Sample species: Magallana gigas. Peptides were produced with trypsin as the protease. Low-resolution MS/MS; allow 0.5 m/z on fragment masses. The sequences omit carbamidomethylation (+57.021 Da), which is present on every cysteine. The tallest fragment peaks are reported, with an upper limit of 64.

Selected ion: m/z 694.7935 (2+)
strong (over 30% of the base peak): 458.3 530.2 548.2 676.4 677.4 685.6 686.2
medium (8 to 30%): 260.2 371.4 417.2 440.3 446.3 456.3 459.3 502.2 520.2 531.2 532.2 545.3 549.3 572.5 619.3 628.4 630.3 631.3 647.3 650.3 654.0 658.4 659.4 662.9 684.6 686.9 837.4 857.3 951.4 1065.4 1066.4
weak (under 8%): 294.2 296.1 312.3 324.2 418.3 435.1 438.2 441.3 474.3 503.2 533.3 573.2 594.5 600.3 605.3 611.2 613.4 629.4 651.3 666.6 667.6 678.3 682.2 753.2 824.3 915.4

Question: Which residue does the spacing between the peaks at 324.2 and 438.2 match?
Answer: A difference of 114.0 is observed; it matches asparagine (N), residue mass 114.0.

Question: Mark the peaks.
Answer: y2 (260.2), a2 (296.1), b2 (324.2), b3 (438.2), y4-H2O (530.2), y4-H2O isotope (531.2), y4 (548.2), y4 isotope (549.3), y5 (619.3), b5-NH3 (682.2), precursor-H2O^2+ (685.6), b6-NH3 (753.2), b7-NH3 (824.3), y7 (837.4), y8 (951.4), y9 (1065.4), y9 isotope (1066.4)

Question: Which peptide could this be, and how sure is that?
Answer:
- CYNNM(+15.99)AACQLK, near certain, 99%

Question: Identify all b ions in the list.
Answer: b2 and b3.

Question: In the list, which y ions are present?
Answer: y2, y4, y5, y7, y8 and y9.

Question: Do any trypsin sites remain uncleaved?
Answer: None.

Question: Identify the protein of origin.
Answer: peptidylprolyl isomerase (A0A8W8I0U9), residues 365 to 375 (shared; other genes: 4).